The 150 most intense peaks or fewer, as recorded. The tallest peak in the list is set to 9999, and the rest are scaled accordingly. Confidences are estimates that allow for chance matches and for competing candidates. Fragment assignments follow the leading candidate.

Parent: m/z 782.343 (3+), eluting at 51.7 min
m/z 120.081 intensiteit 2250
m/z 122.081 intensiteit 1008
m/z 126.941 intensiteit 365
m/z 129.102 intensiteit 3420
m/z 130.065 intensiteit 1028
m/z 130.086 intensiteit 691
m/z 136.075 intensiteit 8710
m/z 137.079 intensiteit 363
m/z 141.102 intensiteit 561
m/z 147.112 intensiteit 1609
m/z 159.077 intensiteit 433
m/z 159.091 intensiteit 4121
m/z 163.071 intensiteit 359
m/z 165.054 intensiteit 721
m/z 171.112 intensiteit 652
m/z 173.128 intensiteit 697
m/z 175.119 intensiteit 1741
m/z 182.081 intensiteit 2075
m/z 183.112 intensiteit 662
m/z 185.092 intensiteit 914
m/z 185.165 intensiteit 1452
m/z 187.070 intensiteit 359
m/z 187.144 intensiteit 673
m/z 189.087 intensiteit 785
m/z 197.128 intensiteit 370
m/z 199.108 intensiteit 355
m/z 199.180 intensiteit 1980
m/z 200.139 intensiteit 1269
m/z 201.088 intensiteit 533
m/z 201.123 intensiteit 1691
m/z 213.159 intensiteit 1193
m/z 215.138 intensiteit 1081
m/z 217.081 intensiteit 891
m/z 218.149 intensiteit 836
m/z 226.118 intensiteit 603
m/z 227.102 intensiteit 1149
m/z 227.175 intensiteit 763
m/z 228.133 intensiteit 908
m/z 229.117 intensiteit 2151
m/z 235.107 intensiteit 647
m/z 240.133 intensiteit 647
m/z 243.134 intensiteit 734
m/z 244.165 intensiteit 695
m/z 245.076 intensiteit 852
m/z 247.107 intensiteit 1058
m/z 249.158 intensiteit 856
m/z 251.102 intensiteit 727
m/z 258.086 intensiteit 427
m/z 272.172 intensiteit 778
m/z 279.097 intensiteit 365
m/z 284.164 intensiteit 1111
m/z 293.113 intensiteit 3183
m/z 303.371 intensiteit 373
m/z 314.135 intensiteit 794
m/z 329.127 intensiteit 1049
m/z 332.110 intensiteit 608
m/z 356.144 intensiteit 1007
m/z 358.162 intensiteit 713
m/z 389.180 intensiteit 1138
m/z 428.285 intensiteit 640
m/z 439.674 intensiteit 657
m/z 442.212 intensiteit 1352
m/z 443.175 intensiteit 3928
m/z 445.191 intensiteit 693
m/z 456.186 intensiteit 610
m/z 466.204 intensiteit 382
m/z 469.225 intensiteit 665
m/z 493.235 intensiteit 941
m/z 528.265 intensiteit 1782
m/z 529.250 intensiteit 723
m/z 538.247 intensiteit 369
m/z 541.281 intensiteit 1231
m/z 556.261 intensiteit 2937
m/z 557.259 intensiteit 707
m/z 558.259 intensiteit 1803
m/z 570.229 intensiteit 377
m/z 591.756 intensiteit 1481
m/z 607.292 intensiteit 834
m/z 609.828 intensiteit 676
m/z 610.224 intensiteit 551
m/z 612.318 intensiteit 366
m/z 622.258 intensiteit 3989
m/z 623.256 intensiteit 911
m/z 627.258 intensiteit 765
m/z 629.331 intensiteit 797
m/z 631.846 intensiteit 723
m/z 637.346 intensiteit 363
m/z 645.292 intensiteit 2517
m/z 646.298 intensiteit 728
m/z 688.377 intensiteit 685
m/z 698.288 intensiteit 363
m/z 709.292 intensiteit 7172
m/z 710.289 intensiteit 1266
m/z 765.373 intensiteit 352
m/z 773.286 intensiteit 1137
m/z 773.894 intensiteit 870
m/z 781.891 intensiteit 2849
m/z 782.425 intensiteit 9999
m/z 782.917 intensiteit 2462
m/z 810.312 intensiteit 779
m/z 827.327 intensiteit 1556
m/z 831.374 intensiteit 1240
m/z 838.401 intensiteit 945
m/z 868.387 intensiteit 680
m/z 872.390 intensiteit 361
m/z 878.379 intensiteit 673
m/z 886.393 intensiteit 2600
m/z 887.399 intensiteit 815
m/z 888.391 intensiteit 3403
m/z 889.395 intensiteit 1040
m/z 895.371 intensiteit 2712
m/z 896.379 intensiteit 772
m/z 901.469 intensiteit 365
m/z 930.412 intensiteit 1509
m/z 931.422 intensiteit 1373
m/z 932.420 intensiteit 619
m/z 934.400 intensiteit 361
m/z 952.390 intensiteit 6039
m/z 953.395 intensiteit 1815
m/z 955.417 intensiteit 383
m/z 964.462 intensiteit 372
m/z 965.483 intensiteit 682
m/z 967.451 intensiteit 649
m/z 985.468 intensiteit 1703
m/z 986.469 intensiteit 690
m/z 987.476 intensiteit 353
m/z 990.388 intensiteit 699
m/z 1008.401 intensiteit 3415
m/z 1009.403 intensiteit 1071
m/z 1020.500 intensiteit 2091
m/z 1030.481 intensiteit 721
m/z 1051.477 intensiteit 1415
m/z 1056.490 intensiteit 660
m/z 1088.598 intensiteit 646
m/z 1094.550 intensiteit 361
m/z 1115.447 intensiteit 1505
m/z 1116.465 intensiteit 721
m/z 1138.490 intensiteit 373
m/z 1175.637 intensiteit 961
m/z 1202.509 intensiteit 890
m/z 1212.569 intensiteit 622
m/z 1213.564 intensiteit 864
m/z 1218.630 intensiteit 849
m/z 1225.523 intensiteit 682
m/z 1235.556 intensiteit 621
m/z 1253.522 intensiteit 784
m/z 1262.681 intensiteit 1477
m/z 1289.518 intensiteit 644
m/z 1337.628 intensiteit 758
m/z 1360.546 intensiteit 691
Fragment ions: 175.119 = y1 +R, 622.258 = y5, 709.292 = y6 +S, 895.371 = y7 +W, 952.390 = y8 +G, 1115.447 = y9 +Y, 1289.518 = y11 +SS, 1360.546 = y12 +A, 1116.465 = y20++, 229.117 = b2 +LD, 358.162 = b3 +E, 445.191 = b4 +S, 886.393 = b8, 985.468 = b9 +V, 1056.490 = b10 +A, 558.259 = y5-CH4SO, 645.292 = y6-CH4SO, 831.374 = y7-CH4SO, 439.674 = y7-NH3++, 888.391 = y8-CH4SO, 1138.490 = y10-CH4SO, 1225.523 = y11-CH4SO, 868.387 = b8-H2O, 967.451 = b9-H2O, 201.123 = a2, 314.135 = ESP internal, 329.127 = PC(+57.02)A internal, 332.110 = DES internal, 442.212 = PC(+57.02)AL internal, 541.281 = PC(+57.02)ALV internal, 612.318 = PC(+57.02)ALVA internal, 136.075 = immonium Y, 159.091 = immonium W, 137.079 = immonium Y isotope, 623.256 = y5 isotope, 646.298 = y6-CH4SO isotope, 710.289 = y6 isotope, 887.399 = b8 isotope, 889.395 = y8-CH4SO isotope, 896.379 = y7 isotope, 953.395 = y8 isotope, 986.469 = b9 isotope, 987.476 = b9 2nd isotope
Putative IDs:
1) LDESPC(+57.02)ALVASSYGWSGNM(+15.99)ER (confidence 99%)
PTMs: carbamidomethylation on C6 and oxidation on M19
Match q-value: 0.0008
Protein match: Endoplasmin (Hsp90b1, A0A2B4RPD3)
Residues: 669-689
Species: Stylophora pistillata
Precursor neutral mass: 2344.007 Da

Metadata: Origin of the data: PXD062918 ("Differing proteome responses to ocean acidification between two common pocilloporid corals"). Taxonomy: Stylophora pistillata. Sample conditions: material: whole body tissue; treatment: seawater pCO2 ~940 ppm; time: 62 days; medium: seawater at 28 C; method: Q Exactive HF, label-free. Proteins were digested with trypsin. The technique used to fragment the peptides was HCD.